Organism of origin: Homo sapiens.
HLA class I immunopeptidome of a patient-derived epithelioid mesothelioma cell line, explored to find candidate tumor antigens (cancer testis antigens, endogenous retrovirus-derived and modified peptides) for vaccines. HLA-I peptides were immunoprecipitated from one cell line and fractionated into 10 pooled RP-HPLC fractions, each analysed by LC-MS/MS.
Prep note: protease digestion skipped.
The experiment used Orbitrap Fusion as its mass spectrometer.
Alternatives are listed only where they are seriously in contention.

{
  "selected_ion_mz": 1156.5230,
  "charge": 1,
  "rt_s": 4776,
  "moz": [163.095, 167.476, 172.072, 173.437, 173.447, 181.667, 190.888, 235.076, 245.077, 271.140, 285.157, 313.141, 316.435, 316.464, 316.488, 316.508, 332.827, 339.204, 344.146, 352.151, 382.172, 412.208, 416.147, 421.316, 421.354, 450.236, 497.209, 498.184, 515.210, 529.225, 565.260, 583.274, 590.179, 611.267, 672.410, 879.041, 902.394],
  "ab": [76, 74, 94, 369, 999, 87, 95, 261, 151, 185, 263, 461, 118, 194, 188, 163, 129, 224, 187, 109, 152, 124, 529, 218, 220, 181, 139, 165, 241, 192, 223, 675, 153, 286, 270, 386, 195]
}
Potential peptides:
  DEVNGLISM[Oxidation]Y (0.99)
Intensity explained: 19% | Bonds covered: 4 of 9 | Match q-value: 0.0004 | Order not fixed by the main ion series: D1-E2, N4-G5, S8-Y10
Labelled peaks:
245.077,b2
344.146,b3
352.151,y3-CH4SO
416.147,y3
498.184,b5-NH3
515.210,b5
611.267,b6-NH3